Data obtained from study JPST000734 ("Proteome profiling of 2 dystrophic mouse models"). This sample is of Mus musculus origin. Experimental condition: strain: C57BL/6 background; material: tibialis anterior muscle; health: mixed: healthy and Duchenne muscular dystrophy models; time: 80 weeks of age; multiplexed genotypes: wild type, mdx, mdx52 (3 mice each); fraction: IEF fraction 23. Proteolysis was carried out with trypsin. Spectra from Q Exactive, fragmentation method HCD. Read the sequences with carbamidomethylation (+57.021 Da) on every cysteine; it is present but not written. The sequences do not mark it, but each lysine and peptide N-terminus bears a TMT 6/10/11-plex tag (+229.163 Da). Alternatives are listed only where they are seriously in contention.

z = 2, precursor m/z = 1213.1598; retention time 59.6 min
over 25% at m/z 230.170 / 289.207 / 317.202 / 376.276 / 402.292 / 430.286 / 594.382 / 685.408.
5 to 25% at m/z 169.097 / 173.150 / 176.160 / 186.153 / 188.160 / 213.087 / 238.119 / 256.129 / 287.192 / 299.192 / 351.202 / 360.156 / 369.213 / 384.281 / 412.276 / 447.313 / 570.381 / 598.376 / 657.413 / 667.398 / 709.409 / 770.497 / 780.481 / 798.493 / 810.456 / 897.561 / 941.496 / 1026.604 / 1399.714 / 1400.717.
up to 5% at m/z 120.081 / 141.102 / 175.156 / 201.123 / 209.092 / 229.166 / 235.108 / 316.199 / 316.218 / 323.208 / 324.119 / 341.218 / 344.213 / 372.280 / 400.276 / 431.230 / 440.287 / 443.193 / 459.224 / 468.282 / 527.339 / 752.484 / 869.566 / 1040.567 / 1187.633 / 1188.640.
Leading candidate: SLPASLVEPDFVMTDFAK
Confidence: 0.99
Other candidates: -
Modified residues: only the fixed ones | Formula: C106[13C]8H179N21[15N]2O32S | Calculated monoisotopic mass: 2424.3016 Da | Mass error: +1.4 ppm | Matched intensity: 86% | Cleavages seen: 16 of 17 | From protein: Ubiquitin-like modifier-activating enzyme 1 (Uba1, Q02053) | Protein positions: 305-322 | Organism: Mus musculus
Marked peaks: immonium F (120.08), PA-28 internal (141.10), PA internal (169.10), SL internal (201.12), PD internal (213.09), whole tag (230.17), PAS-18 internal (238.12), PAS internal (256.13), a1 (289.21), b1 (317.20), PDF internal (360.16), LPAS internal (369.21), y1 (376.28), a2 (402.29), b2-18 (412.28), b2 (430.29), y2 (447.31), PDFV internal (459.22), PASLV internal (468.28), b3 (527.34), a4 (570.38), y3 (594.38), b4 (598.38), a5 (657.41), b5-18 (667.40), b5 (685.41), y4 (709.41), a6 (770.50), b6-18 (780.48), b6 (798.49), y5 (810.46), a7 (869.57), b7 (897.56), y6 (941.50), b8 (1026.60), y7 (1040.57), y8 (1187.63), y8 iso1 (1188.64), y10 (1399.71), y10 iso1 (1400.72)